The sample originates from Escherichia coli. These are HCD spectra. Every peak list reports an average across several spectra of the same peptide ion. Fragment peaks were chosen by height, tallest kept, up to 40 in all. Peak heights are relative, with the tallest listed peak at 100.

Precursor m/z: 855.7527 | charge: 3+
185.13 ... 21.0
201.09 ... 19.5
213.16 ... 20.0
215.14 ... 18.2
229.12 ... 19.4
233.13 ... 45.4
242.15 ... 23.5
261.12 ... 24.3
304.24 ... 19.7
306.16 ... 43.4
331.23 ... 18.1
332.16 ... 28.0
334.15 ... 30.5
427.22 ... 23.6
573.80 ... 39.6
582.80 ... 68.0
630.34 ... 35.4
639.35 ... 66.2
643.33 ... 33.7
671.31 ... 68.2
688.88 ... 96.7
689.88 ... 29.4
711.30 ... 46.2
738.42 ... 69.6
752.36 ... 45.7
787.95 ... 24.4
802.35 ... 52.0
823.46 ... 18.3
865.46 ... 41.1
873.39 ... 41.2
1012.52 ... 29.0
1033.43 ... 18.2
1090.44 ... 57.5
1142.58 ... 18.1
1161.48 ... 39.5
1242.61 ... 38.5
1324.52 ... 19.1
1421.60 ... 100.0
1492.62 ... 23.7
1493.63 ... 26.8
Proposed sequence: FWPSLETFTN[Deamidated]VTEFEYEILAK - high
Elemental formula: C123H173N23O37; Calculated monoisotopic mass: 2564.2363 Da; Explained intensity: 13%; Backbone bonds with an ion: 5 of 20; Protein's organism: Escherichia coli; Order not shown by the fragments: F1-W2, P3-V11, T12-E13, E15-I18, L19-K21
Matched peaks:
331.23,y3
865.46,y7
1012.52,y8
1242.61,y10
334.15,b2
306.16,a2